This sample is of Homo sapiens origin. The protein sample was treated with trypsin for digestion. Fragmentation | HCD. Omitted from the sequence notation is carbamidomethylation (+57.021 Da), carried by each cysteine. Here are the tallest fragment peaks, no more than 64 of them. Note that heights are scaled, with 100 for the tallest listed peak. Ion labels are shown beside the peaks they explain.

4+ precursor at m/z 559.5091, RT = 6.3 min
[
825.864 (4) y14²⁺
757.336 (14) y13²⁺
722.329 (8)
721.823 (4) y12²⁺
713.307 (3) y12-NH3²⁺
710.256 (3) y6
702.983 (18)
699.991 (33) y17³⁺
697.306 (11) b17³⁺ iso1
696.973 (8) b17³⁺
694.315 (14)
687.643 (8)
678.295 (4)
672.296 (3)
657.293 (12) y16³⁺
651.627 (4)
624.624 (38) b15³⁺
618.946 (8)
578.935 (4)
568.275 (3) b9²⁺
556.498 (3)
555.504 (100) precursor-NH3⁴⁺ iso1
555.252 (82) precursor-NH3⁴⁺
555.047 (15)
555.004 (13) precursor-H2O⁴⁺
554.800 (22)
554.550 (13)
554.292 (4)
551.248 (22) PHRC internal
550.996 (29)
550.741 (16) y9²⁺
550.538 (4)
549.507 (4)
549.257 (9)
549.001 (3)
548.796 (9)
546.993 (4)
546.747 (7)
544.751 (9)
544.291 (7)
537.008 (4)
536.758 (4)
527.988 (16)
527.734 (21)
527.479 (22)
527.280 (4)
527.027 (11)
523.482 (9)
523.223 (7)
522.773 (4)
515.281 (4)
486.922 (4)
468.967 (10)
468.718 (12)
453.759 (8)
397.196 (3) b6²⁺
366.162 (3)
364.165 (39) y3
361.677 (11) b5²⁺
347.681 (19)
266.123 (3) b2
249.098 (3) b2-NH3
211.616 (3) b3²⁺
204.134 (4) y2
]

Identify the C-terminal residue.
Lysine (K)

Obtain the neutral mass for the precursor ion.
Taking the proton mass 1.00728 off the m/z and then multiplying by 4 gives 2234.007 Da.

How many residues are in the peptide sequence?
Its length is 18 residues.

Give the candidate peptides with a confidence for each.
  HQRYHAGERPHRCADCGK: 0.99